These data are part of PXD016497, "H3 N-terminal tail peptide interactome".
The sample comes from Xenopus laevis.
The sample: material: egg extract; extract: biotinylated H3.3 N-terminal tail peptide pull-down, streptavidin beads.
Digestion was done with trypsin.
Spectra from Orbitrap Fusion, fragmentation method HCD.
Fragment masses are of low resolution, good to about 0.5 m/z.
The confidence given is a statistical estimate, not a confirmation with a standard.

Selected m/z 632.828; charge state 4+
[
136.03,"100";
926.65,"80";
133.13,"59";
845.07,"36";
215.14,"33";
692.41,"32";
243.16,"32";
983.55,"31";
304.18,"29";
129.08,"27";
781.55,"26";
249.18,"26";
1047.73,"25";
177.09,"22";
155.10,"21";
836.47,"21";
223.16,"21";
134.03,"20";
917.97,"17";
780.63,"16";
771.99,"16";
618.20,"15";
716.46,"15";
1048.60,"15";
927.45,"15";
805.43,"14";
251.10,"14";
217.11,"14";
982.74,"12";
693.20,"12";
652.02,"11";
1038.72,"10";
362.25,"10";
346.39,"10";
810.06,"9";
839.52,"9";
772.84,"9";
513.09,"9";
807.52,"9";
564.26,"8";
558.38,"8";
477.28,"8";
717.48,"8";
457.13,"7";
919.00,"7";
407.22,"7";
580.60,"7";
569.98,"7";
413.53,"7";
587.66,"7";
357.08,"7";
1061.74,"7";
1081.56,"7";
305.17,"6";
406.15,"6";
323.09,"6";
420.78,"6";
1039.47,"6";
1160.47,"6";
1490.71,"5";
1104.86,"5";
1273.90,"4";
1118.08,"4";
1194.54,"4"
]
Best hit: ASYLEIYQEEIRDLLSKDQSK 0.99
Mods: none
Chemical formula: C111H178N28O39
Calculated mass: 2527.2806 Da
Backbone bonds with an ion: 10 of 20
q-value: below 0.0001
Neutral mass: 2527.283 Da
Residues whose order the peaks leave open: A1-L4, Q8-E9, I11-L14, S16-K17, Q19-K21
Fragment matches: 129.08 = y1-H2O | 136.03 = imm Y | 217.11 = y2-NH3 | 304.18 = b3-H2O | 362.25 = y3 | 407.22 = a4 | 420.78 = b7++ | 477.28 = y4 | 564.26 = b5 | 618.20 = y15+++ | 652.02 = y11++ | 692.41 = y6 | 716.46 = y12++ | 771.99 = y13-H2O++ | 805.43 = y7 | 845.07 = y14++ | 917.97 = y15-NH3++ or y15-H2O++ | 926.65 = y15++ | 1038.72 = y17-H2O++ | 1047.73 = y17++